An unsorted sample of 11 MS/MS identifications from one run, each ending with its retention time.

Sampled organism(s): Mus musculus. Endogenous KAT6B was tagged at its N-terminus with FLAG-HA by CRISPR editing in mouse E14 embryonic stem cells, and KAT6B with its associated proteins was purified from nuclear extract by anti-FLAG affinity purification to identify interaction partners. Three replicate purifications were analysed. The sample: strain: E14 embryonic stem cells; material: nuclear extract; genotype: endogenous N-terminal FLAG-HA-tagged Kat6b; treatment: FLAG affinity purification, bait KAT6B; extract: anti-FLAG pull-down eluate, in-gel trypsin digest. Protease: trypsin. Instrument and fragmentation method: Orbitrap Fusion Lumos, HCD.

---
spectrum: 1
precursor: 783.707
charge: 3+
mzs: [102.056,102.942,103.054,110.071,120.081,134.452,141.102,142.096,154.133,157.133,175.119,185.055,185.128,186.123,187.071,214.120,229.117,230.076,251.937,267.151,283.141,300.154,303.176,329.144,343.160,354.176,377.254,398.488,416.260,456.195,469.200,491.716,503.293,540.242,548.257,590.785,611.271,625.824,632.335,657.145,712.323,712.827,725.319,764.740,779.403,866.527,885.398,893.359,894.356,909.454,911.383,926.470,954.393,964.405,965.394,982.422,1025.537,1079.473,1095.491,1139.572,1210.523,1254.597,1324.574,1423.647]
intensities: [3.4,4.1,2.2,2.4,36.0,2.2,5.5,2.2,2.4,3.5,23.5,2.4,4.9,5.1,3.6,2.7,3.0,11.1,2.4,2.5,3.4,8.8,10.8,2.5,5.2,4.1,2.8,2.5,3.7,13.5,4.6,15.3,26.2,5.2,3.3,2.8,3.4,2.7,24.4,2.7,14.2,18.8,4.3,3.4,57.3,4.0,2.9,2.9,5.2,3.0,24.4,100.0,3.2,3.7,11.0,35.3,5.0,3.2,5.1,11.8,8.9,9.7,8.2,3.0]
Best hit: APGQADANGEALDNVFFESLQR
Match probability: 0.98
Runners-up: none
Fragment ions: 926.470 is y7, 779.403 is y6, 120.081 is imm F, 982.422 is b11, 503.293 is y4, 632.335 is y5, 911.383 is b10, 175.119 is y1, 1139.572 is y9, 230.076 is DN internal, 965.394 is b11-NH3, 303.176 is y2, 1254.597 is y10, 1210.523 is b13, 300.154 is ALD internal, 1324.574 is b14, 141.102 is a2, 540.242 is b6, 343.160 is LDN internal, 894.356 is b10-NH3, 186.123 is NV-CO internal, 1025.537 is y8, 185.128 is AL internal, 469.200 is PGQAD internal, 725.319 is b8, 354.176 is b4, 964.405 is b11-H2O, 416.260 is y3, 187.071 is AD internal, 157.133 is AL-CO internal, 283.141 is PGQ internal, 102.056 is imm E, 611.271 is b7, 1423.647 is b15, 229.117 is LD internal, 214.120 is NV internal, 329.144 is DNV internal
tR = 117.9 min

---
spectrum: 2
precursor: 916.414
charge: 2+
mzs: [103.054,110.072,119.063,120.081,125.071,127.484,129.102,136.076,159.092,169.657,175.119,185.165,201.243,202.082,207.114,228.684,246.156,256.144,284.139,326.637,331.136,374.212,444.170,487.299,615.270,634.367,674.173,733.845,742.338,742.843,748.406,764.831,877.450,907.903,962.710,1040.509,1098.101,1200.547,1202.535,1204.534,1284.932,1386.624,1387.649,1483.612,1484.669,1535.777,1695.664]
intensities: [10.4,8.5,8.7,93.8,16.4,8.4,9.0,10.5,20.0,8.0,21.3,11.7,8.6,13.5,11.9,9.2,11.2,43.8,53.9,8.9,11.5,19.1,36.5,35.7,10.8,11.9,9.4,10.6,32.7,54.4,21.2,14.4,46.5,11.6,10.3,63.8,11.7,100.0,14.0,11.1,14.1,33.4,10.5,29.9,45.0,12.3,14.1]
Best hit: FSNPWC(cam)YENFIQAR
Match probability: 0.99
Runners-up: none
Fragment ions: 1200.547 is y9, 120.081 is imm F, 1040.509 is y8, 742.843 is y11^2 M+1, 284.139 is PW internal, 877.450 is y7, 256.144 is PW-CO internal, 444.170 is PWC(cam) internal, 487.299 is y4, 1386.624 is y10, 742.338 is y11^2, 175.119 is y1, 748.406 is y6, 159.092 is imm W, 374.212 is y3, 202.082 is SN internal, 207.114 is a2, 634.367 is y5, 907.903 is prec-NH3^2, 331.136 is b3-H2O, 246.156 is y2, 136.076 is imm Y
tR = 110.0 min

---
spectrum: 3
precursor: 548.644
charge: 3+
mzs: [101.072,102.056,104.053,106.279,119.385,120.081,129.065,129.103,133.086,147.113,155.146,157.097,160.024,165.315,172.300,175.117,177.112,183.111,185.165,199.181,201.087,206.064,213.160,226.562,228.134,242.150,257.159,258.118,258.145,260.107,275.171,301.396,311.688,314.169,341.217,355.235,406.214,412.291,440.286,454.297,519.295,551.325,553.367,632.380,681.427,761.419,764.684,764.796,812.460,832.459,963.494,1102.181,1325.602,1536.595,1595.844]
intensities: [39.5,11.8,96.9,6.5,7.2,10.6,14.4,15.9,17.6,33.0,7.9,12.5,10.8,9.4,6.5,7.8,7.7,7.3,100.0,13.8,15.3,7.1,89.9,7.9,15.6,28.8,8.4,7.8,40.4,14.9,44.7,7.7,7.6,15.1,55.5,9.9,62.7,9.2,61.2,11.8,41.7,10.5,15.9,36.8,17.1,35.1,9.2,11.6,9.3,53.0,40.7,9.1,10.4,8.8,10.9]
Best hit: IVVGALQMAEILMQK
Match probability: 0.99
Runners-up: none
Fragment ions: 185.165 is a2, 104.053 is imm M, 213.160 is b2, 406.214 is y3, 440.286 is b5, 341.217 is VGAL internal, 832.459 is y7, 275.171 is y2, 519.295 is y4, 963.494 is y8, 258.145 is y2-NH3, 101.072 is imm Q, 632.380 is y5, 761.419 is y6, 147.113 is y1, 242.150 is LQ internal, 681.427 is b7, 553.367 is b6, 129.103 is y1-H2O, 228.134 is VGA internal, 201.087 is AE internal, 314.169 is AEI internal, 260.107 is QM internal, 129.065 is GA internal, 157.097 is VG internal, 102.056 is imm E, 412.291 is a5, 257.159 is y2-H2O
tR = 131.0 min

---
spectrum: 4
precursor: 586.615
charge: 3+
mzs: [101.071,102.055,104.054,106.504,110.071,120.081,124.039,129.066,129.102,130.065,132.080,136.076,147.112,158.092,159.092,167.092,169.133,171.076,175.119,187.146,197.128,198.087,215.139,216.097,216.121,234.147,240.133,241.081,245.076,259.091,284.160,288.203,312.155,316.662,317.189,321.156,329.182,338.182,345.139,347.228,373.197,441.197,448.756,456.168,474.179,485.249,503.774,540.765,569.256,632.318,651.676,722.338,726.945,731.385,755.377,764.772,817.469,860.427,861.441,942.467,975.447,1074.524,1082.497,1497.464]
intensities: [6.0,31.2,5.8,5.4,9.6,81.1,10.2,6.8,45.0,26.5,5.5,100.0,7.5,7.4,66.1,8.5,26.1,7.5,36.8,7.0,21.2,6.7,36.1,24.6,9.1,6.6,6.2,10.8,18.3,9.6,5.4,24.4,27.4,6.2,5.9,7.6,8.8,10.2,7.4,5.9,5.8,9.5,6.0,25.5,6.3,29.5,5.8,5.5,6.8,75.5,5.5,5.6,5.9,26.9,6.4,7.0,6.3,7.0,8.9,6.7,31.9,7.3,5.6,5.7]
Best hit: EESQIPVDEVFFYR
Match probability: 0.99
Runners-up: none
Fragment ions: 136.076 is imm Y, 120.081 is imm F, 632.318 is y4, 175.119 is y1, 975.447 is y7, 102.055 is a1, 485.249 is y3, 312.155 is PVD internal, 731.385 is y5, 169.133 is PV-CO internal, 456.168 is b4-H2O, 216.097 is SQ internal, 197.128 is PV internal, 245.076 is DE internal, 241.081 is b2-H2O, 338.182 is y2, 259.091 is b2, 441.197 is PVDE internal, 329.182 is SQI internal, 321.156 is y2-NH3, 158.092 is y1-NH3, 345.139 is ESQ internal, 1074.524 is y8, 860.427 is y6, 569.256 is b5-H2O, 198.087 is SQ-H2O internal, 474.179 is b4, 316.662 is y4^2, 101.071 is imm Q
tR = 113.4 min

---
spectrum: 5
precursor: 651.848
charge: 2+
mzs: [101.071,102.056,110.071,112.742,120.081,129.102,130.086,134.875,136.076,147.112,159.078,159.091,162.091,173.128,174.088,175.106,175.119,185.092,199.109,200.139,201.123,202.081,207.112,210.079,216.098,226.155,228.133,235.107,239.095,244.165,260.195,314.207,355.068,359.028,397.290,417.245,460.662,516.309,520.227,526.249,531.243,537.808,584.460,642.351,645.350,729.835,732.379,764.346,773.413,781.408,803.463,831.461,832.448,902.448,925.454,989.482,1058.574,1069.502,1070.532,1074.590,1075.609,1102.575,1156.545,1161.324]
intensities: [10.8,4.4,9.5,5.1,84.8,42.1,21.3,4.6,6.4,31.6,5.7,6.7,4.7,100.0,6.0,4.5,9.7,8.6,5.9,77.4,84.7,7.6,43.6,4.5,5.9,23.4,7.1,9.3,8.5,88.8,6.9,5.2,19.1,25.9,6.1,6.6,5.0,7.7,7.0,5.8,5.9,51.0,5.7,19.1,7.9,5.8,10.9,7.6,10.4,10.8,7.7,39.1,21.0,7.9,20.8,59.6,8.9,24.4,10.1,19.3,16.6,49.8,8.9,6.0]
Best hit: TVISEQEVLER
Match probability: 0.99
Runners-up: none
Fragment ions: 173.128 is a2, 201.123 is b2, 989.482 is y8, 1102.575 is y9, 101.071 is imm Q, 773.413 is y6, 175.119 is y1, 645.350 is y5, 902.448 is y7, 516.309 is y4, 417.245 is y3, 314.207 is b3, 102.056 is imm E
tR = 70.0 min

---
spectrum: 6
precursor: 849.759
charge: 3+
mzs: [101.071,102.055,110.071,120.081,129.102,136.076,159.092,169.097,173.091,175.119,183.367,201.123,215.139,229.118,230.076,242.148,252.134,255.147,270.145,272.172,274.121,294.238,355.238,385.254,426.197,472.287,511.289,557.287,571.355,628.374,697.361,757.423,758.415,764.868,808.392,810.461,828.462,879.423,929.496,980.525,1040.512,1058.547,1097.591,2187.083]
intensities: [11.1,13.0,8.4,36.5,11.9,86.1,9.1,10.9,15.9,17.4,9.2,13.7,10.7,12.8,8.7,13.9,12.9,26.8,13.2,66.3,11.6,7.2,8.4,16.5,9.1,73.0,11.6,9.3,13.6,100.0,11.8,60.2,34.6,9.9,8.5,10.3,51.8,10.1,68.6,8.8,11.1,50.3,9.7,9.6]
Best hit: SSPATLQWLLDNYETAEGVSLPR
Match probability: 0.99
Runners-up: none
Fragment ions: 628.374 is y6, 136.076 is imm Y, 472.287 is y4, 929.496 is y9, 272.172 is y2, 757.423 is y7, 828.462 is y8, 1058.547 is y10, 255.147 is y2-NH3, 175.119 is y1, 385.254 is y3, 173.091 is AT internal, 242.148 is LQ internal, 201.123 is SL internal, 571.355 is y5, 270.145 is PAT internal, 102.055 is imm E, 252.134 is PAT-H2O internal, 229.118 is LD internal, 697.361 is PATLQW internal, 511.289 is PATLQ internal, 101.071 is imm Q, 169.097 is PA internal, 215.139 is TL internal, 810.461 is y8-H2O, 1097.591 is b10, 2187.083 is y19-H2O, 557.287 is b6, 426.197 is b5-H2O, 159.092 is imm W, 230.076 is DN internal
tR = 136.0 min

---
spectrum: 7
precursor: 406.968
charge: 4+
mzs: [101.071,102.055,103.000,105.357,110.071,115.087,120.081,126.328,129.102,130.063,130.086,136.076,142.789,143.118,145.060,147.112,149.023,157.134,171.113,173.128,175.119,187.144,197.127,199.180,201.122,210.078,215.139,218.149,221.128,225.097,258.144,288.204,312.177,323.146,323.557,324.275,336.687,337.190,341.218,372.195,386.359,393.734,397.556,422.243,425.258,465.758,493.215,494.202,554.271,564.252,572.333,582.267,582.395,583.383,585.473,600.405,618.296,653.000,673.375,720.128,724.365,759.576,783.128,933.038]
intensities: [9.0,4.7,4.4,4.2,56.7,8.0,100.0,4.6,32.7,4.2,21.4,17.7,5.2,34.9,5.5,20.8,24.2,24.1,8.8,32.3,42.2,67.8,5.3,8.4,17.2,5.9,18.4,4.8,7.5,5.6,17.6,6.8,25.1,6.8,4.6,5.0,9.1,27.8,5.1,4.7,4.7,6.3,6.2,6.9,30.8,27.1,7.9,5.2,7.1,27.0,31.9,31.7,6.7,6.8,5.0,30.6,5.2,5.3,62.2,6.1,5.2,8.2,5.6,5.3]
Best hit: NAHSTAISGLTFLHR
Match probability: 0.99
Runners-up: none
Fragment ions: 120.081 is imm F, 187.144 is LT-CO internal, 673.375 is y5, 110.071 is imm H, 175.119 is y1, 143.118 is GL-CO internal, 173.128 is IS-CO internal, 572.333 is y4, 582.267 is b6, 425.258 is y3, 337.190 is y5^2, 465.758 is y8^2, 564.252 is b6-H2O, 312.177 is y2, 215.139 is LT internal, 258.144 is ISG internal, 201.122 is IS internal, 171.113 is GL internal, 493.215 is b5-H2O, 422.243 is y7^2, 323.146 is b3, 393.734 is y6^2, 225.097 is HS internal, 145.060 is SG internal, 197.127 is LT-H2O internal, 494.202 is b5-NH3
tR = 67.0 min

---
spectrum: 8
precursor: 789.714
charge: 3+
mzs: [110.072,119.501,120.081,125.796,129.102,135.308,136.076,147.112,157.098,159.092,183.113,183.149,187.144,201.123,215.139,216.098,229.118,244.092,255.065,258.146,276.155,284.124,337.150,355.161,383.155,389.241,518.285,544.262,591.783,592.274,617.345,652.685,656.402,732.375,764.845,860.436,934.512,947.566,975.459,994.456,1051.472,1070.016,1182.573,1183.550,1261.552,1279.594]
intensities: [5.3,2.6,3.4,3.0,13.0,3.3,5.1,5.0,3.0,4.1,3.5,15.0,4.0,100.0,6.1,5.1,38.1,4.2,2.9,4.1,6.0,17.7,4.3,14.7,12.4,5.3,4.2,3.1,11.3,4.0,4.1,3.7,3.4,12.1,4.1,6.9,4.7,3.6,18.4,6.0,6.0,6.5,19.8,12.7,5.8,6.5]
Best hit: DLSQDIHGQLGDIDQDVEIEK
Match probability: 0.99
Runners-up: none
Fragment ions: 201.123 is a2, 229.118 is b2, 975.459 is y8, 129.102 is y1-H2O, 732.375 is y6, 860.436 is y7, 1279.594 is b12, 1070.016 is y19^2, 994.456 is b9, 276.155 is y2, 389.241 is y3, 110.072 is imm H, 216.098 is SQ internal, 147.112 is y1, 244.092 is QD internal, 518.285 is y4, 617.345 is y5, 258.146 is y2-H2O
tR = 102.8 min

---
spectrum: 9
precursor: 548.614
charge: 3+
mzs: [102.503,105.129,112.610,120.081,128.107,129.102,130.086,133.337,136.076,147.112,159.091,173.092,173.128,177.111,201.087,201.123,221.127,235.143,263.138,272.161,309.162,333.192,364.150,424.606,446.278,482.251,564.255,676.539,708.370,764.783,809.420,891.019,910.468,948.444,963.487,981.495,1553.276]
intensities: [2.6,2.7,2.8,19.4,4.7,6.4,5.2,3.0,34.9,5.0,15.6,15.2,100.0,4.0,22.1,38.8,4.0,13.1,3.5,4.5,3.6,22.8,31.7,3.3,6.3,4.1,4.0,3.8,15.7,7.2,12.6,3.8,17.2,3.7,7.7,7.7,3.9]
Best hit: SIAEYVATTFDIWK
Match probability: 0.99
Runners-up: none
Fragment ions: 173.128 is a2, 201.123 is b2, 136.076 is imm Y, 364.150 is AEY internal, 333.192 is y2, 201.087 is AE internal, 120.081 is imm F, 910.468 is y7, 708.370 is y5, 159.091 is imm W, 173.092 is AT internal, 235.143 is YV-CO internal, 809.420 is y6, 963.487 is y8-H2O, 981.495 is y8, 129.102 is y1-H2O, 446.278 is y3, 130.086 is y1-NH3, 147.112 is y1, 272.161 is b3, 482.251 is y8-H2O^2, 263.138 is YV internal
tR = 134.2 min

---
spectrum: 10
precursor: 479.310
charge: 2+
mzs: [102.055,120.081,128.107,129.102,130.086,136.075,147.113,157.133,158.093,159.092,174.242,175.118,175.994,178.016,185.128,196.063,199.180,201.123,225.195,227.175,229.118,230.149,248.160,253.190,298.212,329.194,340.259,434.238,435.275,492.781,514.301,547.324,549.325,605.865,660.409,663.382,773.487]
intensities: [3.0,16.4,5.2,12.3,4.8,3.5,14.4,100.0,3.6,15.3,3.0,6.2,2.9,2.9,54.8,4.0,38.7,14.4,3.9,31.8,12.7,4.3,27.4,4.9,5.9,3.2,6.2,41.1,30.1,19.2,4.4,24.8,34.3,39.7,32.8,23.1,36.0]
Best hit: ALIIIWTK
Match probability: 0.99
Runners-up: none
Fragment ions: 157.133 is a2, 185.128 is b2, 434.238 is y3, 199.180 is LI-CO internal, 773.487 is y6, 660.409 is y5, 227.175 is LI internal, 435.275 is y7-NH3^2, 248.160 is y2, 547.324 is y4, 159.092 is imm W, 147.113 is y1, 129.102 is y1-H2O, 340.259 is LII internal, 298.212 is b3, 130.086 is y1-NH3, 514.301 is IIWT internal, 230.149 is y2-H2O
tR = 98.2 min

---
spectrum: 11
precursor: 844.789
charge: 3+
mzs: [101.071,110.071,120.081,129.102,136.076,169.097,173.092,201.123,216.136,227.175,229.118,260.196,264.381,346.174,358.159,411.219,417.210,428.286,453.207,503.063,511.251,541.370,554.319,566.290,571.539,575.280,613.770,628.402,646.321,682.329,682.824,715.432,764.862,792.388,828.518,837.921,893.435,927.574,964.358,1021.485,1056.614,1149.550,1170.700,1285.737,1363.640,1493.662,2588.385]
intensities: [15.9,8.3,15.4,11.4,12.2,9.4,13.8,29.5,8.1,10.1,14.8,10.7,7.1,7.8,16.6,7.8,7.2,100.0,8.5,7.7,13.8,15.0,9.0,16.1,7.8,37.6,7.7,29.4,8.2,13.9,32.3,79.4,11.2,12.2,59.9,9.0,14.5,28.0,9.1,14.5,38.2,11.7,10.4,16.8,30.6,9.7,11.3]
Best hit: ILSHDPETQQVDIEVLSSLPALK
Match probability: 0.99
Runners-up: none
Fragment ions: 428.286 is y4, 715.432 is y7, 828.518 is y8, 575.280 is b10^2, 1363.640 is b12, 201.123 is LS internal, 628.402 is y6, 358.159 is DIE internal, 566.290 is b5, 101.071 is imm Q, 541.370 is y5, 229.118 is DI internal, 893.435 is b8, 1021.485 is b9, 682.329 is b12^2, 511.251 is b9^2, 792.388 is b7, 1149.550 is b10, 129.102 is y1-H2O, 260.196 is y2, 227.175 is b2, 169.097 is PA internal, 453.207 is LSHD internal, 110.071 is imm H
tR = 113.9 min